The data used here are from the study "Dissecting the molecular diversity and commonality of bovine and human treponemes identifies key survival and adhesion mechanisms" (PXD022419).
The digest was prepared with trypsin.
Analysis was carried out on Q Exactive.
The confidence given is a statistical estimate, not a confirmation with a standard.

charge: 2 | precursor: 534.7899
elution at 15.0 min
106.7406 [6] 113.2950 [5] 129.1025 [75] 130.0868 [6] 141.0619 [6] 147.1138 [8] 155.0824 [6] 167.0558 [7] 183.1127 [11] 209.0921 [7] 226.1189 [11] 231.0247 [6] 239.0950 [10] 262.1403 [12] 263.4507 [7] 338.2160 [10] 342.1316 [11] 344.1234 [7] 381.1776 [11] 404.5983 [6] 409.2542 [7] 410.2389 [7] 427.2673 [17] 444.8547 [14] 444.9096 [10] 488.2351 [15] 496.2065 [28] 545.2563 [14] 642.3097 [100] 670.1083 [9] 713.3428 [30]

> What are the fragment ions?
y1 +K 147.1138; y2 +D 262.1403; y4 +PE 488.2351; y5 +G 545.2563; y6 +P 642.3097; y7 +A 713.3428; b4 427.2673; y1-H2O 129.1025; y1-NH3 130.0868; b3-H2O 338.2160; b4-H2O 409.2542; b4-NH3 410.2389; internal PG 155.0824; internal APG 226.1189; internal PED 342.1316; internal PGPE 381.1776; internal PGPED 496.2065

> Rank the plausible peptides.
LNKAPGPEDK [0.99]

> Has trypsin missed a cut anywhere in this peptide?
n = 1; after K3.

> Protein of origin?
Transcriptional regulator MntR (HMPREF9195_01336, A0AA87NQI3, Treponema medium), residues 124 to 133.

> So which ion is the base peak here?
The signal at m/z 642.3097 corresponds to y6, namely the last 6 residues (PGPEDK), charge 1+.